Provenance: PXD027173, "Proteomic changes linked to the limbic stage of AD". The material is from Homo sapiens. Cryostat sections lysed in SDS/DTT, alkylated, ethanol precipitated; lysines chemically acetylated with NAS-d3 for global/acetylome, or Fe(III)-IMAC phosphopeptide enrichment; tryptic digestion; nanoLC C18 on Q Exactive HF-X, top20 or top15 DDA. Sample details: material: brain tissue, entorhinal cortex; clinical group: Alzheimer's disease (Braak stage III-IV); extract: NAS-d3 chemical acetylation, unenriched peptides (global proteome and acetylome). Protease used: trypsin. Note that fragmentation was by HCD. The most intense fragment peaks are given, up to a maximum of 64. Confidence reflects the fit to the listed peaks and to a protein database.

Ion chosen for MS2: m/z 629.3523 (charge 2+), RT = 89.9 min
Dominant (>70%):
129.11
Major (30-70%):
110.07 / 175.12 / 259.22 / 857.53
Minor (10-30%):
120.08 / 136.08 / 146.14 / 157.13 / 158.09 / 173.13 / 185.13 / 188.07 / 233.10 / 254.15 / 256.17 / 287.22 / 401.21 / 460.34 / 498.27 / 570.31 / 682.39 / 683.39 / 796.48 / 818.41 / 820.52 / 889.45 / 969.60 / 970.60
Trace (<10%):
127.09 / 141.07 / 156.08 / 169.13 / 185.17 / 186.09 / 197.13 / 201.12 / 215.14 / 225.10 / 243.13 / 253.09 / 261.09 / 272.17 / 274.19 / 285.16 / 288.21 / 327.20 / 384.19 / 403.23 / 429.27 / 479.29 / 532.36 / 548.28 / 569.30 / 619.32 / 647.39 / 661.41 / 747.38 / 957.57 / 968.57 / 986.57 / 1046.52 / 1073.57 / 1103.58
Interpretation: LAALAAQAFPER (very high)
Calculated mass: 1256.6877 Da | Mass error: +1.8 ppm | Taxon: Homo sapiens | Order not shown by the fragments: L1-A2, P10-E11
Annotation: {"175.12": "y1", "401.21": "y3", "548.28": "y4", "619.32": "y5", "747.38": "y6", "818.41": "y7", "889.45": "y8", "1073.57": "y10", "185.13": "b2", "256.17": "b3", "158.09": "y1-NH3", "384.19": "y3-NH3", "157.13": "a2", "327.20": "int AALA", "120.08": "imm. F"}